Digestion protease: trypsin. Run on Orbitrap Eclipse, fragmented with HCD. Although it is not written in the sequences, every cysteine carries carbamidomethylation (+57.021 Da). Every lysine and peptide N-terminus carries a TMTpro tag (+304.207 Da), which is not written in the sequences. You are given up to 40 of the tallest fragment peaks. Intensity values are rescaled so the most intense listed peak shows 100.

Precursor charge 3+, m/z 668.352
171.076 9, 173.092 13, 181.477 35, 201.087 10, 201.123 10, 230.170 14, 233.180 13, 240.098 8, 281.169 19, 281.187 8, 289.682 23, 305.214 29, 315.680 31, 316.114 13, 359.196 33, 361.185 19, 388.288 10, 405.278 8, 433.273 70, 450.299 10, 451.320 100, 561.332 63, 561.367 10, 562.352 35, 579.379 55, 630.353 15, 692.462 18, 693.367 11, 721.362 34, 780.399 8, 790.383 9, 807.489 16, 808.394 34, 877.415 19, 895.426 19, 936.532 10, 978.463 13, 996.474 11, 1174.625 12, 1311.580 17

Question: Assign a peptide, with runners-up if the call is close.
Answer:
- QQCSSTAEDLQK (prob. 0.99)

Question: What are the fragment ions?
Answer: internal TA at 173.092, internal AE at 201.087, intact tag at 305.214, internal AED at 316.114, a1 at 405.278, b1 at 433.273, y1 at 451.320, b2 at 561.332, y2-H2O at 561.367, y2-NH3 at 562.352, y2 at 579.379, y3 at 692.462, a3 at 693.367, b3 at 721.362, a4 at 780.399, b4-H2O at 790.383, y4 at 807.489, b4 at 808.394, b5-H2O at 877.415, b5 at 895.426, y5 at 936.532, b6-H2O at 978.463, b6 at 996.474, b9 at 1311.580

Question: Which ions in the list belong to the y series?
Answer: y1, y2, y3, y4 and y5.

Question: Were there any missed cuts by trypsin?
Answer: No missed sites.

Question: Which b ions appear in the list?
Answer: b1, b2, b3, b4, b5, b6 and b9.